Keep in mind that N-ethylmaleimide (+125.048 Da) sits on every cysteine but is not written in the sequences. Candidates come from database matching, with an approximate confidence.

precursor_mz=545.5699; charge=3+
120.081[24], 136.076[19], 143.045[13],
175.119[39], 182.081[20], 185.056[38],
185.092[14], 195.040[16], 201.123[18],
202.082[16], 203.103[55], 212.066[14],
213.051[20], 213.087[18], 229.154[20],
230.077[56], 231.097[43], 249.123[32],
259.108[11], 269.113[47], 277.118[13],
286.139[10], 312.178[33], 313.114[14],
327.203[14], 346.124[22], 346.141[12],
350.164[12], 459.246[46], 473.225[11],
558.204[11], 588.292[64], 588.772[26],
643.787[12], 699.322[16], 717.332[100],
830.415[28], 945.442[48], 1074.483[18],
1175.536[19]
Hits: {"DNTETEDIEEFHR": "confident, 99%"}
Modifications: none
Elemental formula: C67H99N19O29
Backbone bonds with an ion: 10 of 12
Species: Caenorhabditis elegans
Peptide ends: one end was not made by the enzyme
Order not shown by the fragments: D1-N2, T3-E4
Fragment ions:
120.081[24] Imm-F, 136.076[19] unknown, 143.045[13] unknown,
175.119[39] y1, 182.081[20] unknown, 185.056[38] unknown,
185.092[14] unknown, 195.040[16] unknown, 201.123[18] unknown,
202.082[16] a2, 203.103[55] int. TE-CO, 212.066[14] b2-H2O,
213.051[20] b2-NH3, 213.087[18] int. TE-H2O, 229.154[20] unknown,
230.077[56] b2, 231.097[43] int. TE, 249.123[32] int. EF-CO,
259.108[11] int. EF-H2O, 269.113[47] unknown, 277.118[13] int. EF,
286.139[10] unknown, 312.178[33] y2, 313.114[14] b3-H2O,
327.203[14] unknown, 346.124[22] int. TED, 346.141[12] unknown,
350.164[12] y5-H2O(2+), 459.246[46] y3, 473.225[11] y7(2+),
558.204[11] unknown, 588.292[64] y4, 588.772[26] unknown,
643.787[12] y10-H2O(2+), 699.322[16] y5-H2O, 717.332[100] y5,
830.415[28] y6, 945.442[48] y7, 1074.483[18] y8,
1175.536[19] y9

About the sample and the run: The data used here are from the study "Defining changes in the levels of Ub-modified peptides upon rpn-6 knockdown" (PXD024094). This one is from Caenorhabditis elegans. Peptides were produced with trypsin as the protease. Spectra were acquired by HCD fragmentation; the instrument was Q Exactive HF.